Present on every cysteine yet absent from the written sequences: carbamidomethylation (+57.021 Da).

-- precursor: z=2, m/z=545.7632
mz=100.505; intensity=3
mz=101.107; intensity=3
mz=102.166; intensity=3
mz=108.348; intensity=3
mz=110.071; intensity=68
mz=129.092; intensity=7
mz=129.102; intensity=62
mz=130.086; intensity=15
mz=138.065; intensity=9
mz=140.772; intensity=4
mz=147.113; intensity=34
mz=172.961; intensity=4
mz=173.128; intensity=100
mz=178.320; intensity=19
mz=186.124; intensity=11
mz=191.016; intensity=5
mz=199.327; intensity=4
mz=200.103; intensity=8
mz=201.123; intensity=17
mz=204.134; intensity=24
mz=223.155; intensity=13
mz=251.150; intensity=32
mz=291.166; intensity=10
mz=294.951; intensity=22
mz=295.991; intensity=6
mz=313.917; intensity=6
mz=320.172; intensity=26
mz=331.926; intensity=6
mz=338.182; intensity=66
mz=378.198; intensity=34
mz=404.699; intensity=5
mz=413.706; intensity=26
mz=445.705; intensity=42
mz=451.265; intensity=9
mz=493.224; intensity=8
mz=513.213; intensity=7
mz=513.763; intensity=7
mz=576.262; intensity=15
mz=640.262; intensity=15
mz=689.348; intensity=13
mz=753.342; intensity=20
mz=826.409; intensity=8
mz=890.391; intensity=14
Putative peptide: SIHLM(+15.99)DSSGK
Assignment confidence: 99%
Could also be: none
PTMs: oxidation on M5
Molecular formula: C44H75N13O17S
Theoretical neutral mass: 1089.5125 Da
Precursor mass error: -0.6 ppm
Share of listed intensity explained: 84%
Labelled peaks: 173.13 [a2], 110.07 [imm H], 338.18 [b3], 129.10 [y1-H2O], 445.71 [y8++], 147.11 [y1], 378.20 [y4], 251.15 [internal-IH], 320.17 [b3-H2O], 413.71 [y8-CH4SO++], 204.13 [y2], 753.34 [y7], 201.12 [b2], 576.26 [y6-CH4SO], 130.09 [y1-NH3], 640.26 [y6], 223.16 [internal-IH-CO], 689.35 [y7-CH4SO], 186.12 [y2-H2O], 291.17 [y3], 451.27 [b4], 826.41 [y8-CH4SO], 493.22 [y5], 513.76 [prec-CH4SO++], 513.21 [internal-HLM(+15.99)D], 101.11 [imm K]

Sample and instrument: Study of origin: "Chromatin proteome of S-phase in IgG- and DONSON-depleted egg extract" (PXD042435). The sample under study is from Xenopus laevis. The sample: material: egg extract replicating chromatin; fraction: band 08. The proteins were cleaved with trypsin. The spectra were recorded on Orbitrap Fusion Lumos.